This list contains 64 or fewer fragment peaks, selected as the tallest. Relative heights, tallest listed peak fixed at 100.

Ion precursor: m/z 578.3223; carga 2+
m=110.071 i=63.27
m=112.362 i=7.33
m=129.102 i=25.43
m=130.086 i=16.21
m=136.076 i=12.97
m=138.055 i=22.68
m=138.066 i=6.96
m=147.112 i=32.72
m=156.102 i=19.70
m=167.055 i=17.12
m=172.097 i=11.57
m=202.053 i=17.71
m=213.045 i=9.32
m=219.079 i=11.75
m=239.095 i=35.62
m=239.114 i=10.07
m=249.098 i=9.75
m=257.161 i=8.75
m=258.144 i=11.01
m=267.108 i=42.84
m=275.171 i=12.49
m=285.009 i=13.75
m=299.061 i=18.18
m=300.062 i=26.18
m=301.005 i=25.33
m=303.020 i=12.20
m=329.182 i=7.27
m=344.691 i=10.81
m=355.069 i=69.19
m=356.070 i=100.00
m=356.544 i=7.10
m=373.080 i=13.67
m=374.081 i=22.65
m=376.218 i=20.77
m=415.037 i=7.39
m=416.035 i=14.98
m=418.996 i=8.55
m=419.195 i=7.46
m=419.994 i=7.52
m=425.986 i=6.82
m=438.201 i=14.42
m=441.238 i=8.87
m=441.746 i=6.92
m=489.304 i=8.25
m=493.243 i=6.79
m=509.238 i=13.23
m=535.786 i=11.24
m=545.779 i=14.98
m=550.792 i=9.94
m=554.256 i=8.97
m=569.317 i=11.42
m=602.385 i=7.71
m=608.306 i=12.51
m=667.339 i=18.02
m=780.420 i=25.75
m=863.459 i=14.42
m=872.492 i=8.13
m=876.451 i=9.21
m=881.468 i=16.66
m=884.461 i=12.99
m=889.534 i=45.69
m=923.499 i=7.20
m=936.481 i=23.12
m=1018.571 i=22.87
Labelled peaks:
- immonium H, 110.071
- y1-H2O, 129.102
- y1-NH3, 130.086
- y1, 147.112
- a2, 239.114
- b2-H2O, 249.098
- y2-H2O, 257.161
- y2-NH3, 258.144
- b2, 267.108
- y2, 275.171
- y3, 376.218
- b7²⁺, 441.238
- y4, 489.304
- b4, 554.256
- parent-H2O²⁺, 569.317
- y5, 602.385
- b5, 667.339
- b6, 780.420
- b7-H2O, 863.459
- b7, 881.468
- y7, 889.534
- y8, 1018.571
Sequence: HESK(+72.02)LLTQK [90%]
Modifications: lactylation on K4
Formula: C50H86N14O17
Mass error: +0.4 ppm
Intensity explained: 39%
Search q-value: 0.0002
Source protein: Large ribosomal subunit protein uL29 (LOC113217370, A0A6J1THP8)
Location: 98-106
Precursor neutral mass: 1154.630 Da

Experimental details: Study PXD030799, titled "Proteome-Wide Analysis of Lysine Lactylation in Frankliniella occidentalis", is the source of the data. The origin of the sample is Frankliniella sp. BIOUG14947-G11. Sample conditions: material: whole insect; extract: anti-lactyllysine immunoaffinity enrichment. Proteins were cut into peptides with trypsin. Spectra from Q Exactive HF, fragmentation method HCD.